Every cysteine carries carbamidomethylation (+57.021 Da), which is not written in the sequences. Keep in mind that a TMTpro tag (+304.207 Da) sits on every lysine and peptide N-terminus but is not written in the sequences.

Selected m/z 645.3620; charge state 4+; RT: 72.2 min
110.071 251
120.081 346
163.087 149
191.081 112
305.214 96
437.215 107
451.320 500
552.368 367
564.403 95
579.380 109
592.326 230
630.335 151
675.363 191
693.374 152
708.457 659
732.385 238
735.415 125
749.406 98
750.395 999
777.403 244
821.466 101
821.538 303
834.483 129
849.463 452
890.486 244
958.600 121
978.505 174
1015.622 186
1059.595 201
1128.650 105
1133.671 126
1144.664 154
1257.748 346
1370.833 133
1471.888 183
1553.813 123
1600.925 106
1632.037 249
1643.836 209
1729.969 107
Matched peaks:
451.320	y1 +K
552.368	y2 +T
708.457	y4 +GV
821.538	y5 +L
958.600	y6 +H
1015.622	y7 +G
1144.664	y8 +E
1257.748	y9 +L
1370.833	y10 +I
1471.888	y11 +T
1600.925	y12 +E
1729.969	y13 +E
592.326	b3 +TGE
693.374	b4 +T
750.395	b5 +G
849.463	b6 +V
978.505	b7 +E
675.363	b4-18
732.385	b5-18
821.466	a6
437.215	LEGH internal
110.071	H immonium
305.214	intact tag
Match: TGETGVEETILEGHLGVTK 99%
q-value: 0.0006
Measured neutral mass: 2577.419 Da
Stretches of unproven order: T1-E3, G16-V17

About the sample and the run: The sample material stems from Rattus norvegicus. Sample details: material: hippocampus; time: young adult (8 weeks old at start); tmt mix: ethanol gavage and water gavage rats; fraction: 18. The protease here was trypsin. Instrument: Q Exactive HF.